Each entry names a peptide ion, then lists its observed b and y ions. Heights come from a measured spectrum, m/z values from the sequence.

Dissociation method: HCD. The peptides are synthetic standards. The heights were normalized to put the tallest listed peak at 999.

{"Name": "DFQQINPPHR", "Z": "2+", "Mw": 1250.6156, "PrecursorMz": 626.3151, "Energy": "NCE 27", "mz_values": [175.119, 263.103, 312.178, 391.161, 409.231, 431.238, 495.267, 506.283, 519.220, 568.802, 620.326, 632.304, 733.410, 746.347, 843.400, 861.469, 989.528, 1077.511], "intensity_values": [110, 132, 34, 163, 117, 7, 128, 999, 314, 37, 620, 195, 357, 70, 26, 390, 83, 28], "ann": ["y1", "b2", "y2", "b3", "y3", "y7++", "y8++", "y4", "b4", "y9++", "y5", "b5", "y6", "b6", "b7", "y7", "y8", "b9"]}

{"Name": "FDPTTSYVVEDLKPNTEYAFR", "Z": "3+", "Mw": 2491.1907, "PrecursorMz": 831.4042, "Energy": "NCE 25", "mz_values": [175.119, 263.103, 499.241, 556.288, 563.288, 619.830, 649.283, 677.344, 741.865, 791.399, 840.933, 900.421, 922.465, 965.981, 997.474, 1016.505, 1050.494, 1125.569, 1238.653], "intensity_values": [174, 205, 174, 89, 144, 283, 84, 130, 328, 869, 785, 99, 738, 620, 999, 591, 124, 179, 171], "ann": ["y1", "b2", "y8++", "y4", "y9++", "y10++", "b6", "y11++", "y12++", "y13++", "y14++", "y7", "y15++", "y16++", "y8", "y17++", "b18++", "y9", "y10"]}

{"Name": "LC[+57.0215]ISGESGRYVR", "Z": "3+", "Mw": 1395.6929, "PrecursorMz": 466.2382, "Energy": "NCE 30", "mz_values": [175.119, 274.122, 274.187, 369.206, 433.728, 437.251, 462.238, 505.754, 562.296, 737.405, 1010.501], "intensity_values": [59, 155, 5, 71, 4, 12, 86, 559, 999, 6, 5], "ann": ["y1", "b2", "y2", "y6++", "y7++", "y3", "y8++", "y9++", "y10++", "y6", "y9"]}

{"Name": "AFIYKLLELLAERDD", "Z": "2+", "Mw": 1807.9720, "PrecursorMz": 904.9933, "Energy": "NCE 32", "mz_values": [134.045, 219.113, 332.197, 405.173, 495.260, 534.215, 605.253, 657.867, 718.337, 736.439, 831.421, 960.463, 978.566, 1073.547, 1186.631, 1314.726, 1477.790, 1590.874], "intensity_values": [66, 802, 517, 120, 66, 65, 283, 127, 284, 260, 357, 485, 77, 892, 999, 450, 267, 60], "ann": ["y1", "b2", "b3", "y3", "b4", "y4", "y5", "y11++", "y6", "b6", "y7", "y8", "b8", "y9", "y10", "y11", "y12", "y13"]}

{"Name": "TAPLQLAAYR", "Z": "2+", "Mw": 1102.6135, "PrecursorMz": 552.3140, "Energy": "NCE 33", "mz_values": [173.092, 175.119, 270.145, 338.182, 361.203, 383.229, 409.219, 417.745, 466.272, 480.257, 501.790, 593.341, 721.399, 834.483, 931.536], "intensity_values": [162, 84, 39, 42, 30, 17, 122, 23, 999, 293, 48, 342, 595, 186, 301], "ann": ["b2", "y1", "b3", "y2", "y6++", "b4", "y3", "y7++", "y8++", "y4", "y9++", "y5", "y6", "y7", "y8"]}

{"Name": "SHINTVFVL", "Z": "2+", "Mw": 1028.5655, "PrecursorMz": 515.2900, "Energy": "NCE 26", "mz_values": [132.102, 225.098, 231.170, 277.140, 326.674, 338.182, 378.239, 400.208, 449.743, 452.225, 553.273, 652.341, 799.410, 898.478], "intensity_values": [208, 21, 251, 6, 121, 37, 30, 121, 22, 25, 108, 479, 999, 226], "ann": ["y1", "b2", "y2", "b5++", "b6++", "b3", "y3", "b7++", "b8++", "b4", "b5", "b6", "b7", "b8"]}

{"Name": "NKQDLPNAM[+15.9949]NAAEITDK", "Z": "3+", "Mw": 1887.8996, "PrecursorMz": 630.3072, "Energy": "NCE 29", "mz_values": [147.113, 243.145, 262.140, 300.161, 348.687, 363.187, 371.204, 405.709, 431.219, 441.227, 476.271, 486.231, 504.737, 514.745, 540.255, 571.767, 597.277, 599.315, 605.314, 607.285, 642.804, 645.803, 676.351, 696.367, 702.345, 707.325, 747.388, 810.410, 861.431, 881.448, 1008.467, 1028.483, 1079.504, 1193.547, 1290.599], "intensity_values": [130, 152, 157, 19, 65, 377, 98, 98, 15, 194, 244, 219, 77, 38, 86, 42, 52, 877, 307, 105, 14, 999, 865, 34, 77, 35, 396, 167, 628, 139, 231, 40, 126, 63, 17], "ann": ["y1", "b2", "y2", "b5++", "b6++", "y3", "b3", "b7++", "y8++", "b8++", "y4", "b4", "y9++", "b9++", "y10++", "b10++", "y11++", "b5", "y5", "b11++", "b12++", "y12++", "y6", "b6", "y13++", "b13++", "y7", "b7", "y8", "b8", "y9", "b9", "y10", "y11", "y12"]}

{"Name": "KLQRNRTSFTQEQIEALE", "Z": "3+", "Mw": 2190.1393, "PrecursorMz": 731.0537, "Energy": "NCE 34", "mz_values": [148.060, 242.186, 261.145, 332.182, 398.749, 461.224, 526.346, 566.323, 616.847, 680.876, 745.397, 809.426, 865.968, 930.490, 966.008, 1022.550], "intensity_values": [599, 5, 451, 27, 7, 16, 14, 31, 65, 218, 551, 983, 265, 999, 563, 72], "ann": ["y1", "b2", "y2", "y3", "b6++", "y4", "b4", "b9++", "b10++", "b11++", "b12++", "b13++", "b14++", "b15++", "b16++", "b17++"]}